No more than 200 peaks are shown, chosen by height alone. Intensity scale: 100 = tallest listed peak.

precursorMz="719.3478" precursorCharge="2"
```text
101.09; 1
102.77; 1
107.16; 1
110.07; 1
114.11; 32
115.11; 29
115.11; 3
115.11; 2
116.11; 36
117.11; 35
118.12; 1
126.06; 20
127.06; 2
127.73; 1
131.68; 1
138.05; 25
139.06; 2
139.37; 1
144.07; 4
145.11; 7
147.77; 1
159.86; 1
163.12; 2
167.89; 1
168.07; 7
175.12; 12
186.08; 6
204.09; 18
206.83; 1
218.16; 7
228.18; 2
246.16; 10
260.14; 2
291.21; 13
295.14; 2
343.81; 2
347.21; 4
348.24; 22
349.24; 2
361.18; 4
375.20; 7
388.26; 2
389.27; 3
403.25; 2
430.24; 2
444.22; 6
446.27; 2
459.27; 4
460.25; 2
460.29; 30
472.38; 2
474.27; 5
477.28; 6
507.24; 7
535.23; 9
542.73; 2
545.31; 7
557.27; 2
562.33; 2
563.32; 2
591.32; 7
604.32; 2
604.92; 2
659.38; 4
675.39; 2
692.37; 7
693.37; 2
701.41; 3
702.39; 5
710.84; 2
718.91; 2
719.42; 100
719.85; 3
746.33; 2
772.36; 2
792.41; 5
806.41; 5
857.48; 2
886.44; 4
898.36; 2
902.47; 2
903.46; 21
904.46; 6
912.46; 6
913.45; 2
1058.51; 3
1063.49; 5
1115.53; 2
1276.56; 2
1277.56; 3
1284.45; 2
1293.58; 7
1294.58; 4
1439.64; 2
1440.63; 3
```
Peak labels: 291.21 y1+ | 348.24 y2+ | 477.28 y3+ | 591.32 y4+ | 692.37 y5+ | 806.41 y6+ | 903.46 y7+ | 1063.49 y8+ | 246.16 b1+ | 375.20 b2+ | 535.23 b3+ | 746.33 b5+ | 459.27 y3-H2O+ | 460.25 y3-NH3+ | 886.44 y7-NH3+ | 218.16 a1+ | 347.21 a2+ | 507.24 a3+ | 710.84 precursor-NH3++ | 145.11 intact tag | 114.11 reporter ion | 115.11 reporter ion | 115.11 reporter ion | 115.11 reporter ion | 116.11 reporter ion | 117.11 reporter ion | 118.12 reporter ion iso1 | 349.24 y2+ iso1 | 693.37 y5+ iso1 | 904.46 y7+ iso1
Putative peptide: [+144.1021]-TEC[+57.0215]PNTNEGK[+144.1021]
Chance of being right: 99%
Lower-ranked matches: none found
Mods: an iTRAQ 4-plex tag on the N-terminus, carbamidomethylation on C3 and an iTRAQ 4-plex tag on K10
Error: +0.1 ppm
Cleavages seen: 9 of 9
Protein match: MICOS complex subunit Mic60 (Immt, Q8CAQ8)
Residues: 170-179
Protein's organism: Mus musculus

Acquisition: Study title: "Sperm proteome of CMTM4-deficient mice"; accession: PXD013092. Derived from Mus musculus. Sample conditions: material: sperm; itraq mix: Cmtm4 knockout and wild type. Proteolysis was carried out with trypsin. Tandem mass spectra were obtained on Q Exactive.